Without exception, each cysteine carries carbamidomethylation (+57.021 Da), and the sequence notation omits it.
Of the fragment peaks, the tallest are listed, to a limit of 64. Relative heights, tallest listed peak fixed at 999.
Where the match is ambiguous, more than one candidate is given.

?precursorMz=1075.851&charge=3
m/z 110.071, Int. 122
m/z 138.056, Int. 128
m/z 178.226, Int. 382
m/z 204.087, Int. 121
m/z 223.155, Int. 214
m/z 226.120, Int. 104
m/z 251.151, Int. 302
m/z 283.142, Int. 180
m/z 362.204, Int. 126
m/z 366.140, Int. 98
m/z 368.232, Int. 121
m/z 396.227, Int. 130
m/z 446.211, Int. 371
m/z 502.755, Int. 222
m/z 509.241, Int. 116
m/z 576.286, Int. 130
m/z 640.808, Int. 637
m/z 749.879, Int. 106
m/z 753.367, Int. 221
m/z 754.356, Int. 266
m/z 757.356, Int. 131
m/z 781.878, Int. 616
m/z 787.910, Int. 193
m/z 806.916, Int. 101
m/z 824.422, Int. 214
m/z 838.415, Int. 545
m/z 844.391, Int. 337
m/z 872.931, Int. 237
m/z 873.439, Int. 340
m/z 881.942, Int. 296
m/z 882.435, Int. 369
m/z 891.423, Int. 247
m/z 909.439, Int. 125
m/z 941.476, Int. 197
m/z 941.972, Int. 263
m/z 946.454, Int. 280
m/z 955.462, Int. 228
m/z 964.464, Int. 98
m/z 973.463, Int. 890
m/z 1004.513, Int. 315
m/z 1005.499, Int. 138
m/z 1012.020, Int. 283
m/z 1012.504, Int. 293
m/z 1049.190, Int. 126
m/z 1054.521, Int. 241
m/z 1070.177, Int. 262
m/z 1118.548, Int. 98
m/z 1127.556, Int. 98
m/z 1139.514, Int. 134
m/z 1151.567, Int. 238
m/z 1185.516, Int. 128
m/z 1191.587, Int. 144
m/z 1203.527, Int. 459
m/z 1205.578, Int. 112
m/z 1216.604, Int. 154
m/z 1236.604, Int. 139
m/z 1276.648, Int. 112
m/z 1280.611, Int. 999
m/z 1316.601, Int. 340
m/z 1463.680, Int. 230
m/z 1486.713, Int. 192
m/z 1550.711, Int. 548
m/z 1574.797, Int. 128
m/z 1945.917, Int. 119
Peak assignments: 362.20 y3+, 509.24 y4+, 757.36 y6+, 844.39 y7+, 1203.53 y10+, 1316.60 y11+, 1463.68 y12+, 1550.71 y13+, 1945.92 y17+, 973.46 y17++, 1236.60 y21++, 251.15 b2+, 754.36 b6+, 891.42 b7+, 446.21 b7++, 1004.51 b8+, 502.76 b8++, 1151.57 b9+, 576.29 b9++, 1280.61 b10+, 640.81 b10++, 753.37 b12++, 781.88 b13++, 838.42 b14++, 881.94 b15++, 955.46 b16++, 1012.02 b17++, 1191.59 b20++, 909.44 y8-CH4SO+, 1185.52 y10-H2O+, 1486.71 y13-CH4SO+, 964.46 y17-H2O++, 872.93 b15-H2O++, 946.45 b16-H2O++, 1118.55 b19-NH3++, 223.16 a2+, 1054.52 precursor-CH4SO+++, 1070.18 precursor-NH3+++, 226.12 int(PQ), 283.14 int(PQG), 396.23 int(PQGI), 110.07 H immonium, 873.44 b15-H2O++ 13C
Rank 1: HLQM(+15.99)DIHIFEPQGISFLETESTFM(+15.99)TNK (99%)
Calculated monoisotopic mass: 3224.5158 Da; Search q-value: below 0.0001; Protein: Inter-alpha-trypsin inhibitor heavy chain H4 (ITIH4, Q3T052); Residues: 172-198; Organism: Bos taurus; Neutral mass: 3224.531 Da; Order not shown by the fragments: H1-L2, Q3-I6, P11-Q12, E18-E20, T22-F23, T25-K27

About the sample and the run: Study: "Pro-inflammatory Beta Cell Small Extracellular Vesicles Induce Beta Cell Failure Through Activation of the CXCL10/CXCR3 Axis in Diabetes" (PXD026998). Sample origin: Mus musculus. Conditions of this sample: strain: MIN6; material: small extracellular vesicles from beta cells. The digestion used trypsin. Instrument: Orbitrap Fusion Lumos (fragmentation by HCD).